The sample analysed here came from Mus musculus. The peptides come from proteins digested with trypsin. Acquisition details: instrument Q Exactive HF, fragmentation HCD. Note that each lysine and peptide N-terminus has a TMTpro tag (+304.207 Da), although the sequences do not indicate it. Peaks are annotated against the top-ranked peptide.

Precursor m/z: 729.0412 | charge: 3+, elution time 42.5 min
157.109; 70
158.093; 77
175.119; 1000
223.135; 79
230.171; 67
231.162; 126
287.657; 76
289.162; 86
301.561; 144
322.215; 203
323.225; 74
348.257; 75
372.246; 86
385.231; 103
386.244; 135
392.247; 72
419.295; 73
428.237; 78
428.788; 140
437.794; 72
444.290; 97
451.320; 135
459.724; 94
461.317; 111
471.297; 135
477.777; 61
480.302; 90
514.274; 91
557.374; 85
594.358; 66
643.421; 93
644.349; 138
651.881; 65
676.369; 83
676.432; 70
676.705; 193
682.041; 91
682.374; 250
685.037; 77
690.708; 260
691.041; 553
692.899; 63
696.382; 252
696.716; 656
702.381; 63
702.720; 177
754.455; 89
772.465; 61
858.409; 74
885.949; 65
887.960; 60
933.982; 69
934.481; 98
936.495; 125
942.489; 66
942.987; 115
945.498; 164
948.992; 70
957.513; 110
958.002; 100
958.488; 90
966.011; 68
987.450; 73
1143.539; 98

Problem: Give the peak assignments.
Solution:
175.119,y1+
223.135,y3++
287.657,y4++
459.724,y7++
461.317,b1+
231.162,b1++
157.109,y1-H2O+
158.093,y1-NH3+
428.237,y3-NH3+
557.374,b2-NH3+
643.421,b3-H3PO4+
322.215,b3-H3PO4++
386.244,b4-H3PO4++
471.297,b6-H3PO4++
692.899,b10-H3PO4++
696.382,precursor-H3PO4+++

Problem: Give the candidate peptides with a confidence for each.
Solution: RLS(+79.97)QIGVENTEENRR
Match confidence: probable, 85%
Alternatives: RLSQIGVENT(+79.97)EENRR - unlikely, 15%

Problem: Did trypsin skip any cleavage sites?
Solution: The missed-cleavage count is 2, with no cut after R1 and R14.

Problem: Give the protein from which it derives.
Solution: Fructose-bisphosphate aldolase C (Aldoc, P05063), residues 43 to 57.